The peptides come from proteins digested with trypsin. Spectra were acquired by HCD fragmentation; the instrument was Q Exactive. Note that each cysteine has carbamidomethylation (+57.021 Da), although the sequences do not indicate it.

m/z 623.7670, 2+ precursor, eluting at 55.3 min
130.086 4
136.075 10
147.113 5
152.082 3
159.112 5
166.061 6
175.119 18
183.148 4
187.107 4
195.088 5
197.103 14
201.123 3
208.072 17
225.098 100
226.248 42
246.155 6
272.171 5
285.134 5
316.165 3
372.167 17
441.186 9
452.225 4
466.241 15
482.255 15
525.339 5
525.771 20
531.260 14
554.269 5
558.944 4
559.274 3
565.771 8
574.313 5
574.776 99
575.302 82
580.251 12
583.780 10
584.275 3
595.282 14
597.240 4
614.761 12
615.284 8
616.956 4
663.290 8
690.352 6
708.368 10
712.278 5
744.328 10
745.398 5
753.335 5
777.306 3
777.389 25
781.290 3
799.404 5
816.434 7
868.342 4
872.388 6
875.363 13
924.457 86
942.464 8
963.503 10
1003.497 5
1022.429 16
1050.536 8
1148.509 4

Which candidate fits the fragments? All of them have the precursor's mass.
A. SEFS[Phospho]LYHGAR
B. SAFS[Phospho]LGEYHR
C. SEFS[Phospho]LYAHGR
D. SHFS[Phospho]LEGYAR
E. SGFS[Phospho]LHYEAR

Choice D, SHFS[Phospho]LEGYAR.

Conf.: 99%
Identified fragments: 136.075 = imm Y, 175.119 = y1, 197.103 = a2, 225.098 = b2, 246.155 = y2, 285.134 = internal HF, 372.167 = b3, 441.186 = b4-98, 466.241 = y4, 531.260 = y9-98^2, 554.269 = b5-98, 574.776 = prec-98^2, 580.251 = y9^2, 595.282 = y5, 614.761 = prec-18^2, 690.352 = y6-18, 708.368 = y6, 777.389 = y7-98, 781.290 = b6, 875.363 = y7, 924.457 = y8-98, 1022.429 = y8